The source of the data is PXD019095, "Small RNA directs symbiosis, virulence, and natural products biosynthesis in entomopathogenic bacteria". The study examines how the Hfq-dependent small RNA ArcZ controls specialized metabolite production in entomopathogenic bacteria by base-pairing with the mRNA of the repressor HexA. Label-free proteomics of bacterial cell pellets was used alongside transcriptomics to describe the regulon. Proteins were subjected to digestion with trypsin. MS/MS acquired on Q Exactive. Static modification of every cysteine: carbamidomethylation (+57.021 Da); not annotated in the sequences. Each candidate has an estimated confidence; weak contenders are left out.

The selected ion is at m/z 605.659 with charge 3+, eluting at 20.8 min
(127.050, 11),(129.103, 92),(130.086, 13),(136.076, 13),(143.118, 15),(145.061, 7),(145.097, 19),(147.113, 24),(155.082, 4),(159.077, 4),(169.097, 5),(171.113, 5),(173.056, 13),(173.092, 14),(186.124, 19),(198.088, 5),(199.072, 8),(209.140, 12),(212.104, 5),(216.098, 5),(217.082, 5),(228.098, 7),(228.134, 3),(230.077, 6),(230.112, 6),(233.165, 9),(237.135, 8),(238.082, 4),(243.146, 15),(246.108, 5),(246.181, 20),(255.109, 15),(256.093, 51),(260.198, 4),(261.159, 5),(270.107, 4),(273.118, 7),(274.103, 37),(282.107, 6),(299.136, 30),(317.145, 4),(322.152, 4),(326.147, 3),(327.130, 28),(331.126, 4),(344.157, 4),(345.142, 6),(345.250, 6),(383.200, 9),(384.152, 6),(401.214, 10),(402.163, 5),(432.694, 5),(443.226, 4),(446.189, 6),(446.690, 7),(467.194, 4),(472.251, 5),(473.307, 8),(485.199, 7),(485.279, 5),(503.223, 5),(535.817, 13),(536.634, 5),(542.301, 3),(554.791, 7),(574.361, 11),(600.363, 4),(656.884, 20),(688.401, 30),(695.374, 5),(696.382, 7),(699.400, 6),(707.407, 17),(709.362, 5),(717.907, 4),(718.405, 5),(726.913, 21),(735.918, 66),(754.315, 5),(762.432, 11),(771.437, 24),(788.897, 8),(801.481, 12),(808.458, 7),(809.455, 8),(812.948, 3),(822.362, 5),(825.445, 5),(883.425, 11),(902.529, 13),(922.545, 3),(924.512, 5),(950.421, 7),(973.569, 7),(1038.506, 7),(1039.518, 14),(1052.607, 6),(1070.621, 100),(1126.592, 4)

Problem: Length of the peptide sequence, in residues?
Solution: 20 amino acid residues.

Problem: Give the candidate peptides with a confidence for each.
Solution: {"GDTAGTGGKPATLNTGAVVK": "very high, 99%"}

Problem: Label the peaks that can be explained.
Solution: 129.103 (y1-H2O) | 130.086 (y1-NH3) | 143.118 (int AV-CO) | 145.061 (a2) | 145.097 (int TA-CO) | 147.113 (y1) | 155.082 (int TA-H2O) | 159.077 (int GT) | 169.097 (int PA) | 171.113 (int AV) | 173.056 (b2) | 173.092 (int TA) | 186.124 (int GK) | 198.088 (int NT-H2O) | 199.072 (int DT-H2O) | 212.104 (int TAG-H2O) | 216.098 (int NT) | 217.082 (int DT) | 228.134 (int LN) | 230.112 (int TAG) | 243.146 (int GGK) | 246.108 (a3) | 246.181 (y2) | 255.109 (int NTG-H2O) | 256.093 (b3-H2O) | 273.118 (int NTG) | 274.103 (b3) | 317.145 (a4) | 327.130 (b4-H2O) | 344.157 (int NTGA) | 345.142 (b4) | 345.250 (y3) | 384.152 (b5-H2O) | 402.163 (b5) | 473.307 (y5) | 485.199 (b6-H2O) | 535.817 (y11^2) | 574.361 (y6) | 656.884 (y14^2) | 688.401 (y7) | 707.407 (y15^2) | 726.913 (y16-H2O^2) | 735.918 (y16^2) | 762.432 (y17-H2O^2) | 771.437 (y17^2) | 801.481 (y8) | 812.948 (y18-H2O^2) | 902.529 (y9) | 973.569 (y10) | 1052.607 (y11-H2O) | 1070.621 (y11)

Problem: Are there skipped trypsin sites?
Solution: No, none.

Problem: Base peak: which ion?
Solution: The peak at m/z 1070.621 belongs to y11, i.e. the last 11 residues (PATLNTGAVVK), charge 1+.